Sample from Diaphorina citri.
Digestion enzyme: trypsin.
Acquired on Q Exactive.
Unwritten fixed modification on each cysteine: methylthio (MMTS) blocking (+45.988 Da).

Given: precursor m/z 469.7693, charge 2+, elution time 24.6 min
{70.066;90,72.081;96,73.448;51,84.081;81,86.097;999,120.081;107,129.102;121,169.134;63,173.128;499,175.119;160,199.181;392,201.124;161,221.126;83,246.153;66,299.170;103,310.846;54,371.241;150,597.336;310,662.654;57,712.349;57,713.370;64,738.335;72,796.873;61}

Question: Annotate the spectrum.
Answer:
mz,ion
175.119,y1+ +R
371.241,y3+ +PV
597.336,y5+ +PE
299.170,y5++
199.181,a2+
70.066,Imm-P
72.081,Imm-V
86.097,Imm-L/I

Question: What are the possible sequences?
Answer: LIDPEPVR (prob. 95%)